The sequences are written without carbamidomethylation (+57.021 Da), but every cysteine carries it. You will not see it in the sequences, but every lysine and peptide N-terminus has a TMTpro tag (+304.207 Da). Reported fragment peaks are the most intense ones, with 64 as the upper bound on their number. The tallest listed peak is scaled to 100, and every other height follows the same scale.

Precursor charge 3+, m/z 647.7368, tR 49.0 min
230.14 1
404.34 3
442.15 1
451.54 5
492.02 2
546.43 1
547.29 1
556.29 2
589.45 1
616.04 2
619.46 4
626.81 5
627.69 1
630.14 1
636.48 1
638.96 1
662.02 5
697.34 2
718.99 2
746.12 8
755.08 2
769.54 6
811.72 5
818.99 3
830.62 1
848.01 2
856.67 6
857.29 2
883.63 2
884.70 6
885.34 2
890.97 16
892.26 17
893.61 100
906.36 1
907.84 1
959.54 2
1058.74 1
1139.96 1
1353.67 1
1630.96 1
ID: VTNPNEVKK
Match confidence: near certain
PTMs: only the fixed ones
Chemical formula: C68[13C]21H152N16[15N]6O24
Monoisotopic mass: 1940.1876 Da
Backbone bonds with an ion: 7 of 8
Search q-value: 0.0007
Protein's organism: Mus musculus
Assignments: 404.34 = b1, 451.54 = y1, 556.29 = y4++, 619.46 = b3, 662.02 = y6++, 718.99 = y7++, 746.12 = b8++, 769.54 = y8++, 883.63 = y2, 959.54 = b6

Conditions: Sampled organism(s): Mus musculus. Protein cleavage by trypsin. MS2 spectra: CID, acquired on Orbitrap Eclipse. Low-resolution MS/MS; allow 0.5 m/z on fragment masses.